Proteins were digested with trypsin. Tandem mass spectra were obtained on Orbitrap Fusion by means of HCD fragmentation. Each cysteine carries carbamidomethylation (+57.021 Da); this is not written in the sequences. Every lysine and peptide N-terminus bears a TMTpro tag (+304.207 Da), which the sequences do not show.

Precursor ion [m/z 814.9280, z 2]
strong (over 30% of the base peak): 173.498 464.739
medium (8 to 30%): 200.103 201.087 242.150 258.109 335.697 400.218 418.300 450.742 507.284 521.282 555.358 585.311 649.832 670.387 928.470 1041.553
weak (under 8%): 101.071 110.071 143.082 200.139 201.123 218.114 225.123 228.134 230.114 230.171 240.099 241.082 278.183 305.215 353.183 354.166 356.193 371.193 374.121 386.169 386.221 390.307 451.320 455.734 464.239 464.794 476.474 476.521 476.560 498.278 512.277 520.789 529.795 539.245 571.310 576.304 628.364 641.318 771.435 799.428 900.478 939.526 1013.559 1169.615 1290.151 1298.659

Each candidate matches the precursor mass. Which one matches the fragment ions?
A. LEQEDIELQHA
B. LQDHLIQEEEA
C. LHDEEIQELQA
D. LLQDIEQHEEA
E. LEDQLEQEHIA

C, sequence LHDEEIQELQA. How many b and y ions match? 1 for A, 1 for B, 13 for C, 1 for D and 1 for E.

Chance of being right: 0.99
Ion assignments: 464.74 b5^2+ | 585.31 b7^2+ | 521.28 b6^2+ | 928.47 b5 | 649.83 b8^2+ | 1041.55 b6 | 258.11 internal-QE | 670.39 b3 | 200.10 y2-H2O | 201.09 y2-NH3 | 242.15 internal-IQ | 555.36 b2 | 418.30 b1 | 799.43 b4 | 371.19 internal-EIQ | 101.07 imm. Q | 305.22 intact tag | 1169.62 b7 | 1298.66 b8 | 110.07 imm. H | 900.48 a5 | 641.32 b8-NH3^2+ | 455.73 b5-H2O^2+ | 218.11 y2 | 240.10 internal-QE-H2O | 1013.56 a6 | 390.31 a1 | 230.11 internal-QE-CO | 771.44 a4 | 576.30 b7-H2O^2+ | 512.28 b6-H2O^2+ | 374.12 internal-DEE | 353.18 internal-EIQ-H2O